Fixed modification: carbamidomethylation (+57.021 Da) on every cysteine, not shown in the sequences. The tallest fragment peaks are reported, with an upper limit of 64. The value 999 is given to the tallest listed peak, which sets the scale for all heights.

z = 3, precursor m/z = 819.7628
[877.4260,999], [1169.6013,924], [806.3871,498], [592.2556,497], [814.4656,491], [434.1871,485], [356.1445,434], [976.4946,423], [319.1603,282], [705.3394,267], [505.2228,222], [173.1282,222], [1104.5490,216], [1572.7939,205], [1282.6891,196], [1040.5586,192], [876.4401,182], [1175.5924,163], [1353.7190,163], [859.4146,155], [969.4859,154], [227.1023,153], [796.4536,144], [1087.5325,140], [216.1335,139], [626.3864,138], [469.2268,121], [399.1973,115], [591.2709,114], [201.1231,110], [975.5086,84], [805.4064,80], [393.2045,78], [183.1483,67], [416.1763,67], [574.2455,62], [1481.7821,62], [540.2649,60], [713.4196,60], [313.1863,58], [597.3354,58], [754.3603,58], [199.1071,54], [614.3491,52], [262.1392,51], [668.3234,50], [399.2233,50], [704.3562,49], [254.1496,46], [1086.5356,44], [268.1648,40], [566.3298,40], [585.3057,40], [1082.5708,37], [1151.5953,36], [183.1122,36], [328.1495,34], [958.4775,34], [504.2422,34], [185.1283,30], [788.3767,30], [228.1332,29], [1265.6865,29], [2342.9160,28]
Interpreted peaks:
262.1392: y2 +DK
319.1603: y3 +G
434.1871: y4 +N(deam)
505.2228: y5 +A
592.2556: y6 +S
705.3394: y7 +I
806.3871: y8 +T
877.4260: y9 +A
976.4946: y10 +V
1104.5490: y11 +Q
1175.5924: y12 +A
201.1231: b2 +SL
626.3864: b6
713.4196: b7 +S
814.4656: b8 +T
1040.5586: b10 +PE
1169.6013: b11 +E
585.3057: b11^2
1282.6891: b12 +I
1353.7190: b13 +A
1481.7821: b14 +Q
416.1763: y4-H2O
574.2455: y6-H2O
788.3767: y8-H2O
859.4146: y9-H2O
958.4775: y10-H2O
1086.5356: y11-H2O
1087.5325: y11-NH3
183.1122: b2-H2O
399.2233: b4-NH3
796.4536: b8-H2O
1151.5953: b11-H2O
173.1282: a2
185.1283: int(IA)
199.1071: int(TP)
216.1335: int(SK)
227.1023: int(PE)
228.1332: int(QV)
313.1863: int(SKP)
328.1495: int(TPE)
356.1445: int(PEE)
469.2268: int(PEEI)
540.2649: int(PEEIA)
668.3234: int(PEEIAQ)
Rank 1: SLSKPISTPEEIAQVATISAN(deam)GDK (99%)
PTMs: deamidation on N21
Molecular formula: C105H177N27O40
Theoretical neutral mass: 2456.2646 Da
Error: +0.8 ppm
Order not fixed by the main ion series: S1-L2, S3-I6, P9-E10, D23-K24

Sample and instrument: The biological material was derived from Schistosoma mansoni. The sample: material: esophageal fragment of adult worm; time: adult, 45 days after mouse infection. The protease here was trypsin. Spectrometer: Q Exactive HF.